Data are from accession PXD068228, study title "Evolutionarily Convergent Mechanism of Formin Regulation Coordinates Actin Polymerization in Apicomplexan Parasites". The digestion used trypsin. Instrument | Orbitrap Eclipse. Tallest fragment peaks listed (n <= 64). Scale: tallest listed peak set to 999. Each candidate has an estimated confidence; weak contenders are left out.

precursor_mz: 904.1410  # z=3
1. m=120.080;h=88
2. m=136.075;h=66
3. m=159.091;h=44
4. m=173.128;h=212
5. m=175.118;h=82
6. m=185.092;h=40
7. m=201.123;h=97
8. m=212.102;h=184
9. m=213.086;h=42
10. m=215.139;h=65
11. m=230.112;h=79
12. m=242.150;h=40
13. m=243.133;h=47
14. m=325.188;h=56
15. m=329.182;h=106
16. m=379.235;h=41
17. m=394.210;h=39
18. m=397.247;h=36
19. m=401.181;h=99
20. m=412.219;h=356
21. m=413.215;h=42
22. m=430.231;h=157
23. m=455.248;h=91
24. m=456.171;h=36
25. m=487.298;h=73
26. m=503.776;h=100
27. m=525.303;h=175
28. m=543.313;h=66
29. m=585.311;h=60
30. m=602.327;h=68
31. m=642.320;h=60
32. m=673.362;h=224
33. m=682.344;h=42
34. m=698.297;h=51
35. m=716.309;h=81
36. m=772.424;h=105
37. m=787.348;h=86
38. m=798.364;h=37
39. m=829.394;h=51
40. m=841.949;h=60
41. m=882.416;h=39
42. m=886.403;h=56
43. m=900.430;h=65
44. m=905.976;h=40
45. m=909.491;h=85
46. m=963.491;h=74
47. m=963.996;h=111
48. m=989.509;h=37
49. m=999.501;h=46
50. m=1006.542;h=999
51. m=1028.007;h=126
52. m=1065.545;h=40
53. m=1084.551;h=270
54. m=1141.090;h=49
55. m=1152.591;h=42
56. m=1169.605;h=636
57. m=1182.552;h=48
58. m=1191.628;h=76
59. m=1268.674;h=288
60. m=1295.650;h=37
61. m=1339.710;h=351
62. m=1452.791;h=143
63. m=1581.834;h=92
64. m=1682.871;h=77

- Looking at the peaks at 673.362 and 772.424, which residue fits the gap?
  Delta = 99.062; match: valine (V) (residue mass 99.068).

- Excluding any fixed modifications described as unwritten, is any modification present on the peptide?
  No, there is none to report.

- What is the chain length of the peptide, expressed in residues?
  The peptide has 24 residues.

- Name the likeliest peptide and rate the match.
  SLQTIIEDQTELAVYPHVGEALQR
Confidence: 0.99

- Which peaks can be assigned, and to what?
  - 175.118: y1
- 487.298: y4
- 673.362: y6
- 772.424: y7
- 909.491: y8
- 455.248: y8++
- 1006.542: y9
- 503.776: y9++
- 1169.605: y10
- 585.311: y10++
- 1268.674: y11
- 1339.710: y12
- 1452.791: y13
- 1581.834: y14
- 1682.871: y15
- 841.949: y15++
- 905.976: y16++
- 963.491: y17++
- 1028.007: y18++
- 1084.551: y19++
- 1141.090: y20++
- 1191.628: y21++
- 201.123: b2
- 329.182: b3
- 430.231: b4
- 543.313: b5
- 989.509: y9-NH3
- 1152.591: y10-NH3
- 412.219: b4-H2O
- 525.303: b5-H2O
- 173.128: a2
- 212.102: QT-H2O internal
- 215.139: TI internal
- 230.112: QT internal
- 242.150: LQ internal
- 243.133: IE internal
- 136.075: immonium Y
- 963.996: y17++ isotope

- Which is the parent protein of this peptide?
  UBA/TS-N domain-containing protein (TGME49_232180, S8F601), residues 1728 to 1751.